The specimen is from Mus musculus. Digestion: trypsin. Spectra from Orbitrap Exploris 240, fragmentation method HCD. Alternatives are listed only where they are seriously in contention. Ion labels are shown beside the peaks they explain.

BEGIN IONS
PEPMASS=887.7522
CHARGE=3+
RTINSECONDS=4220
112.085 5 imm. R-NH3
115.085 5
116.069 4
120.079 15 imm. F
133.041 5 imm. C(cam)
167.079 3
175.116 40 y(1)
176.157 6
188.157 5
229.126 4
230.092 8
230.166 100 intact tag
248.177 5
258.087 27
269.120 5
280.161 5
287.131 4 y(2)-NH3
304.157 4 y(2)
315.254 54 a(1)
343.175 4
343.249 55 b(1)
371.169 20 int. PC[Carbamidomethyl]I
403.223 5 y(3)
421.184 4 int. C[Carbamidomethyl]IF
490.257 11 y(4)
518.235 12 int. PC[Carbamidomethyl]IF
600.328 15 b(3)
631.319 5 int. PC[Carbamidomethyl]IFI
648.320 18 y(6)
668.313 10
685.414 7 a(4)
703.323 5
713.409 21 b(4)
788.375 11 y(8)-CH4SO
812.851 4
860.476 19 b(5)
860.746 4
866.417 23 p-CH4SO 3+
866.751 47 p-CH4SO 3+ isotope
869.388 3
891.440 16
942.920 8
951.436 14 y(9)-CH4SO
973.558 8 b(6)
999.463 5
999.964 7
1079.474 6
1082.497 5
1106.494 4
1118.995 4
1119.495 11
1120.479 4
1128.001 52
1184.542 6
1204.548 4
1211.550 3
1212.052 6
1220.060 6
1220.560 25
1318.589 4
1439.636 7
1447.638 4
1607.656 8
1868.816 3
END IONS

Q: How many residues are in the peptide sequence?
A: 20 residues.

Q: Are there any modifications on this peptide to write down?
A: Yes, as follows: a TMT 6/10/11-plex tag on the N-terminus, carbamidomethylation on C3, carbamidomethylation on C7 and oxidation on M14.

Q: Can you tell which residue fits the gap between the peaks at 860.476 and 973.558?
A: For a gap of 113.082, the match is leucine or isoleucine (L/I), with residue mass 113.084.

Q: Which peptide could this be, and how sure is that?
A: [TMT6plex]-LPC[Carbamidomethyl]IFIC[Carbamidomethyl]ENNRYGM[Oxidation]GTSVER
Reliability: 0.99

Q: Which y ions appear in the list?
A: y1, y2, y3, y4 and y6.

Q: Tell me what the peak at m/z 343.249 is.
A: Identity of m/z 343.249: b(1) - the first residue (L), charge 1+.

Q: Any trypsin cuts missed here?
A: Yes; the enzyme missed 1, after R11.

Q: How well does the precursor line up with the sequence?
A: By calculation the m/z is 887.7643, which means an error of -13.7 ppm.